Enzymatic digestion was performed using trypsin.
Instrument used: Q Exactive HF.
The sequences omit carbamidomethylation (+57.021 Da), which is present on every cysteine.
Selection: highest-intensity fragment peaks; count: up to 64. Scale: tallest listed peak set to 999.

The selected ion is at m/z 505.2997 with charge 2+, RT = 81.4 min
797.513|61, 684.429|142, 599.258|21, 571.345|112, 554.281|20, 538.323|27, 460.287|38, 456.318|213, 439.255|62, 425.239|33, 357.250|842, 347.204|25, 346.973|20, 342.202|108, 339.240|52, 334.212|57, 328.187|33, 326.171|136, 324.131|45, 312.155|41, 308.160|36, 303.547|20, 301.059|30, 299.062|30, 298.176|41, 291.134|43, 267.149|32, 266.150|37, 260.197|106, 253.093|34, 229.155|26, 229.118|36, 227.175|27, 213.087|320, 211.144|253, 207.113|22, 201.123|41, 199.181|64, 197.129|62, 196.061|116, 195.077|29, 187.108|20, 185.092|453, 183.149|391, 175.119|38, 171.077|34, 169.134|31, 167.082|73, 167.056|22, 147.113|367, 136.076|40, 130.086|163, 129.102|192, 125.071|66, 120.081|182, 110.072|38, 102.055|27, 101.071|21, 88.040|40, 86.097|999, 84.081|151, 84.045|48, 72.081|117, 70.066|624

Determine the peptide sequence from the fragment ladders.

Precursor (2+) at m/z 505.2997: neutral mass 1008.585 Da.

y-ion series, C-terminus onward, starting at 19.018 (water plus a proton):
y1 147.113: +128.095 = K
y2 260.197: +113.084 = L/I
y3 357.250: +97.053 = P
y4 456.318: +99.068 = V
y5 571.345: +115.027 = D
y6 684.429: +113.084 = L/I
y7 797.513: +113.084 = L/I
Step from the final y ion to the whole peptide (MH+): 212.08 = a gap, perhaps D + P

b ladder (N-terminus first), start = proton (1.007):
b2 213.087: +212.080 = a gap, perhaps D + P
b3 326.171: +113.084 = L/I
b4 439.255: +113.084 = L/I
b5 554.281: +115.026 = D

Putting the steps together: (212.080 Da)LLDVPLK. This is not a full sequence. L stands for leucine or isoleucine, which have the same mass.

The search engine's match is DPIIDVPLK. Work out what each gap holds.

DP accounts for the 212.080 gap (calc. 212.080).
The whole peptide comes to 1008.586 Da, against 1008.585 measured.

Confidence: near certain
Matched peaks:
  86.10 immonium L/I
  357.25 y3
  70.07 immonium P
  185.09 a2
  183.15 internal PI-CO
  147.11 y1
  213.09 b2
  211.14 internal PI
  456.32 y4
  129.10 y1-H2O
  130.09 y1-NH3
  84.08 immonium K-NH3
  684.43 y6
  326.17 b3
  72.08 immonium V
  571.35 y5
  342.20 internal IID
  260.20 y2
  199.18 internal II-CO
  197.13 internal VP
  439.26 b4
  797.51 y7
  339.24 y3-H2O
  312.16 internal DVP
  201.12 internal ID-CO
  298.18 a3
  88.04 a1
  229.12 internal ID
  308.16 b3-H2O
  425.24 internal IDVP
  328.19 internal IDV
  169.13 internal VP-CO
  195.08 b2-H2O
  227.18 internal II
  538.32 internal PIIDV
  554.28 b5
Probable second peptide in the scan: DHAFQIENVITAR [z=3] - y1 175.12, b2 253.09, b3 324.13, y3 347.20, y4 460.29, b5 599.26